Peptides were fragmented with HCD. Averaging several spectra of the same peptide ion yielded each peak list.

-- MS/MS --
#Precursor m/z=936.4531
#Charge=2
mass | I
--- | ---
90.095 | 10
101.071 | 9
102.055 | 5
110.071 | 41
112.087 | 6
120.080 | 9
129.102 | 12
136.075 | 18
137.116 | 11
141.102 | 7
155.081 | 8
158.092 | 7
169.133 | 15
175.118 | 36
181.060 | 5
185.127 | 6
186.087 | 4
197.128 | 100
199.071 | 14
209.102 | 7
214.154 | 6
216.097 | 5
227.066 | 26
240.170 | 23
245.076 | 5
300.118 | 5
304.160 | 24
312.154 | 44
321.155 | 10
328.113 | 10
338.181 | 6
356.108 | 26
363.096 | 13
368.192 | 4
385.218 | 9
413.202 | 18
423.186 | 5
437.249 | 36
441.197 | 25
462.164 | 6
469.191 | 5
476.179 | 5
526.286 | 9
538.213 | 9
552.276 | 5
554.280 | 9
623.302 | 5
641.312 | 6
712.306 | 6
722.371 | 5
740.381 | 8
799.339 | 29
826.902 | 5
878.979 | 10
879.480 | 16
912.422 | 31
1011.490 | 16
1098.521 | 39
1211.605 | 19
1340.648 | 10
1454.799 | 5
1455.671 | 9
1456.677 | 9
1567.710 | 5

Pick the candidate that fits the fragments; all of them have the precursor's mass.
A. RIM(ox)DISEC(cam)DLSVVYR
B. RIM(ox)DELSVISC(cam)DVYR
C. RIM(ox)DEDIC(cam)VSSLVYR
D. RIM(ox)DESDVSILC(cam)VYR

B: RIM(ox)DELSVISC(cam)DVYR.

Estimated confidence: almost certain
Fragment annotation:
- 1098.52: y9
- 437.25: y3
- 175.12: y1
- 912.42: y7
- 799.34: y6
- 1211.61: y10
- 136.08: imm(Y)
- 1011.49: y8
- 363.10: int SC(cam)D
- 1340.65: y11
- 321.16: y2-NH3
- 1456.68: y12 M+1
- 1455.67: y12
- 158.09: y1-NH3
- 112.09: imm(R-NH3)
- 338.18: y2
- 712.31: y5
- 462.16: int SC(cam)DV
- 102.06: imm(E)
- 552.28: y4
- 476.18: int ISC(cam)D